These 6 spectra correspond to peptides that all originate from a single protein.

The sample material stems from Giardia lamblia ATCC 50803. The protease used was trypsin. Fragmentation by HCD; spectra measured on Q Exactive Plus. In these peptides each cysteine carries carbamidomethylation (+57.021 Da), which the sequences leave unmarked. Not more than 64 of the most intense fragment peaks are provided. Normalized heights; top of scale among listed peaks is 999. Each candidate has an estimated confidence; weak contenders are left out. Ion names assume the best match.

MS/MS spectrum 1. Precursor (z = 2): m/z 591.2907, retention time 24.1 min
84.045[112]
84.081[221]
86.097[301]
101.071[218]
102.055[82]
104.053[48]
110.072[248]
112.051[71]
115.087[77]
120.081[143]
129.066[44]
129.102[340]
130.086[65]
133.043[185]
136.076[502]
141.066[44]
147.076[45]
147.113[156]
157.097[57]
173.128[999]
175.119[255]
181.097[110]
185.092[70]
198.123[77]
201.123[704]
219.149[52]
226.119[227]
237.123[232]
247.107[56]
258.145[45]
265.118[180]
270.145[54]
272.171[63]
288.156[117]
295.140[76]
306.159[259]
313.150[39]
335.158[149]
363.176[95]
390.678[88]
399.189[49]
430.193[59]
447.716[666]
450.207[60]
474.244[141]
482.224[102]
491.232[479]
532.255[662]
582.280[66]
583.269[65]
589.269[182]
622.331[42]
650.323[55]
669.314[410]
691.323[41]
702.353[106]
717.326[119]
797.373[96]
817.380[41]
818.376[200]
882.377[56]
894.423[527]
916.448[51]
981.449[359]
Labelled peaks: 84.045: immonium E-18, 86.097: immonium L/I, 101.071: immonium Q, 102.055: immonium E, 104.053: immonium M, 110.072: immonium H, 157.097: internal-SP-28, 173.128: a2, 175.119: y1, 185.092: internal-SP, 198.123: internal-PQ-28, 201.123: b2, 226.119: internal-PQ, 270.145: b3-18, 288.156: b3, 295.140: internal-SPQ-18, 306.159: y2, 313.150: internal-SPQ, 335.158: y5(2+), 363.176: internal-PQH, 390.678: y6-17(2+), 399.189: y6(2+), 447.716: y7(2+), 450.207: internal-SPQH, 482.224: y8-18(2+), 491.232: y8(2+), 532.255: y4, 582.280: prec-18(2+), 589.269: internal-PQHPE, 622.331: a6, 650.323: b6, 669.314: y5, 797.373: y6, 894.423: y7, 981.449: y8
Putative peptide: SLSPQHPEMR (prob. 99%)

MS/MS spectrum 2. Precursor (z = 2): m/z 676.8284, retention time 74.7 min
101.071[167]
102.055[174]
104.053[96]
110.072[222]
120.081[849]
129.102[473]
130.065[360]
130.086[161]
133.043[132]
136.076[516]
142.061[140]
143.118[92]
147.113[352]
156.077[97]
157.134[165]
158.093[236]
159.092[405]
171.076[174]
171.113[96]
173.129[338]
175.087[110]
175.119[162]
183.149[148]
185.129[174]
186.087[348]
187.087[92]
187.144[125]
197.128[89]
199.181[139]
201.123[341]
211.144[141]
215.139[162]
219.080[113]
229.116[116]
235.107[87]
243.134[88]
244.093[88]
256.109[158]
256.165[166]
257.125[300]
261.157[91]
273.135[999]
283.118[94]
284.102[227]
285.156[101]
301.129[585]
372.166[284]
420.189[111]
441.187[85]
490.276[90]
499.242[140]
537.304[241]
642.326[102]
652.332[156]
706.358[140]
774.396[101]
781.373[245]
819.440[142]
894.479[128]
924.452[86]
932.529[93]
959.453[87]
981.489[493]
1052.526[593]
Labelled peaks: 102.055: immonium E, 120.081: immonium F, 129.102: y1-18, 130.086: y1-17, 147.113: y1, 159.092: immonium W, 173.129: internal-SI-28, 201.123: internal-SI, 215.139: internal-IE-28, 235.107: internal-SF, 243.134: internal-IE, 273.135: a2, 283.118: b2-18, 284.102: b2-17, 301.129: b2, 372.166: b3, 441.187: b4-18, 537.304: y5, 652.332: y6, 781.373: y7, 981.489: y9, 1052.526: y10
Putative peptide: NWASIEDGSFVK (prob. 99%)

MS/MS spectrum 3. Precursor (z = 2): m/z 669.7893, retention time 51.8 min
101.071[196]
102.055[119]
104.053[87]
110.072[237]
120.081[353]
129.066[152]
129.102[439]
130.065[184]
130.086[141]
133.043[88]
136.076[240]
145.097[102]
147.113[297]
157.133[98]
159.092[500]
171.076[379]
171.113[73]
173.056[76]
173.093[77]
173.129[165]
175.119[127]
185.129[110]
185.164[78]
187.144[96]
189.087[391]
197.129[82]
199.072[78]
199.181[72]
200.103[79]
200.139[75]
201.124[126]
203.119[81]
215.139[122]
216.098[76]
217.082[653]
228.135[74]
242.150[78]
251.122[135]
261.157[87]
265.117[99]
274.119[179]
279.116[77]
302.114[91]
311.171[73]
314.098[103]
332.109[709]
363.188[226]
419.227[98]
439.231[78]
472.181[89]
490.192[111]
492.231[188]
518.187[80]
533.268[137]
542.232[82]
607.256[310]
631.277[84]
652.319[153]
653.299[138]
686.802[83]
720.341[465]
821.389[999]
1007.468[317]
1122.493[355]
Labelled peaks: 102.055: immonium E, 129.102: y1-18, 130.086: y1-17, 147.113: y1, 159.092: immonium W, 187.144: internal-TL-28, 189.087: a2, 197.129: internal-TL-18, 199.072: b2-18, 215.139: internal-TL, 217.082: b2, 274.119: internal-DW-28, 302.114: internal-DW, 314.098: b3-18, 332.109: b3, 363.188: y3, 490.192: a4, 492.231: y4, 518.187: b4, 607.256: y5, 720.341: y6, 821.389: y7, 1007.468: y8, 1122.493: y9
Putative peptide: TDDWTLDESEK (prob. 99%)

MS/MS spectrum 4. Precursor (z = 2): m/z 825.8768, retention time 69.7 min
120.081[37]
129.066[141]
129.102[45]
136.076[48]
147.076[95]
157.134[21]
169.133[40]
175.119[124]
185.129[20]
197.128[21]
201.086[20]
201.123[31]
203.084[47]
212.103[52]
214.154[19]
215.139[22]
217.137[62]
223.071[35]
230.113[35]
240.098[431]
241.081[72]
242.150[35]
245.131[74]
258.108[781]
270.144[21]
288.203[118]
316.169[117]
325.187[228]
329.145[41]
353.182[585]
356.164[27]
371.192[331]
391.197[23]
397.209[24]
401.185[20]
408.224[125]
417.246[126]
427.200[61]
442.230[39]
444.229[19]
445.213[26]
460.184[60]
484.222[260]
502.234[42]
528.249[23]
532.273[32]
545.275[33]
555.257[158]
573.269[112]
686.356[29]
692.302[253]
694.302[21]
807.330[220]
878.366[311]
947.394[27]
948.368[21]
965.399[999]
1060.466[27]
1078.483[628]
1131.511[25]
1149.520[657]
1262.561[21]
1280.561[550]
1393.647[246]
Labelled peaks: 157.134: internal-AL-28, 175.119: y1, 185.129: internal-AL, 201.123: internal-LS, 203.084: internal-MA, 214.154: internal-QI-28, 217.137: internal-IM-28, 230.113: a2, 240.098: b2-18, 241.081: b2-17, 242.150: internal-QI, 245.131: internal-IM, 258.108: b2, 288.203: y2, 316.169: internal-IMA, 353.182: b3-18, 371.192: b3, 417.246: y3, 444.229: internal-QIMA, 484.222: b4-18, 502.234: b4, 532.273: y4, 545.275: a5, 555.257: b5-18, 573.269: b5, 686.356: b6, 692.302: y5, 807.330: y6, 878.366: y7, 947.394: y8-18, 948.368: y8-17, 965.399: y8, 1060.466: y9-18, 1078.483: y9, 1131.511: y10-18, 1149.520: y10, 1262.561: y11-18, 1280.561: y11, 1393.647: y12
Putative peptide: EQIMALSADCDELR (prob. 99%)

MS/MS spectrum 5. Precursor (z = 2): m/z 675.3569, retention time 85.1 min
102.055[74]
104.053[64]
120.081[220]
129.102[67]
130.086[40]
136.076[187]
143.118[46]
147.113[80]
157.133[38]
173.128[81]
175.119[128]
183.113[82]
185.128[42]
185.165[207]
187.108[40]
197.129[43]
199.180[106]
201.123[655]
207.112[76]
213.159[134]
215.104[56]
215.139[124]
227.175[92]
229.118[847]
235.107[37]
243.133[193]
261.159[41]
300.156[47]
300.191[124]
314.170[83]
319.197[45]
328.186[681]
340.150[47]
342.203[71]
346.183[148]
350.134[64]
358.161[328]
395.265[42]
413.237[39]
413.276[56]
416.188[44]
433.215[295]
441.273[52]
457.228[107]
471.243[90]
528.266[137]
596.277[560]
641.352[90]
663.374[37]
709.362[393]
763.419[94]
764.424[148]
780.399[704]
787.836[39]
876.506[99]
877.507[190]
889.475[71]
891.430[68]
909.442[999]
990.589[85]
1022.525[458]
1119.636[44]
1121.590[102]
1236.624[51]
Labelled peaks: 102.055: immonium E, 136.076: immonium Y, 157.133: internal-AL-28, 175.119: y1, 185.128: internal-AL, 185.165: internal-VI-28, 187.108: internal-DV-28, 201.123: a2, 213.159: internal-VI, 215.104: internal-DV, 215.139: internal-IE-28, 229.118: b2, 243.133: internal-IE, 300.191: a3, 314.170: internal-IEA, 328.186: b3, 342.203: internal-VIE, 346.183: y3, 413.237: internal-VIEA, 413.276: a4, 416.188: y4-17, 433.215: y4, 441.273: b4, 457.228: internal-DVIE, 596.277: y5, 641.352: b6, 709.362: y6, 780.399: y7, 891.430: y8-18, 909.442: y8, 1022.525: y9, 1121.590: y10, 1236.624: y11
Putative peptide: LDVIEALYSGNR (prob. 99%)
Probable second peptide in the scan: DLEIITTELTAK/2 at m/z 673.87, with 147.113: y1, 319.197: y3, 358.161: b3, 471.243: b4, 763.419: y7, 876.506: y8

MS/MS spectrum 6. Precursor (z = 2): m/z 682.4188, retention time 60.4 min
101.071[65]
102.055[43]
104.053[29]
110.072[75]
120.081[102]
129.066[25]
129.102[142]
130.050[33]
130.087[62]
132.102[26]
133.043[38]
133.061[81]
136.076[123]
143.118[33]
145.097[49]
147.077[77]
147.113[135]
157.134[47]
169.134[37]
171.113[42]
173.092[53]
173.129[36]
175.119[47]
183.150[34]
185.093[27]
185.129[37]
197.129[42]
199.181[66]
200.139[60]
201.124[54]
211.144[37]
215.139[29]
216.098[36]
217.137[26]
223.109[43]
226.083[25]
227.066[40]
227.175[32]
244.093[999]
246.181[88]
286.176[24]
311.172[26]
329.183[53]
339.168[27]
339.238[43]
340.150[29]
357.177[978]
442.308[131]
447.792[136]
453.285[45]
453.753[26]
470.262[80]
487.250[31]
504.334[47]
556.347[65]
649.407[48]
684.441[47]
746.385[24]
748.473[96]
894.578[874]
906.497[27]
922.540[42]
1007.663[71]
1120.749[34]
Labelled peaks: 101.071: immonium Q, 129.102: y1-18, 130.087: y1-17, 147.113: y1, 169.134: internal-PV-28, 183.150: internal-IP-28, 197.129: internal-PV, 199.181: internal-LI-28, 211.144: internal-IP, 216.098: a2, 226.083: b2-18, 227.066: b2-17, 227.175: internal-LI, 244.093: b2, 246.181: y2, 311.172: internal-NPV, 329.183: a3, 339.168: b3-18, 339.238: internal-PIK, 340.150: b3-17, 357.177: b3, 447.792: y8(2+), 453.285: internal-PIKN, 470.262: b4, 504.334: y9(2+), 556.347: y5, 649.407: internal-PIKNPV, 684.441: y6, 894.578: y8, 922.540: b8, 1007.663: y9, 1120.749: y10
Putative peptide: DQLIPIKNPVVK (prob. 99%)

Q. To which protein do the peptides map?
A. Pyruvate-flavodoxin oxidoreductase (GL50803_0017063, A8B852, Giardia intestinalis).

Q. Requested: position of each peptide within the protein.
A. SLSPQHPEMR (207-216), LDVIEALYSGNR (342-353), NWASIEDGSFVK (628-639), DQLIPIKNPVVK (740-751), TDDWTLDESEK (812-822), EQIMALSADCDELR (958-971).

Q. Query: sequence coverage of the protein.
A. 71 of 1199 residues covered (6%).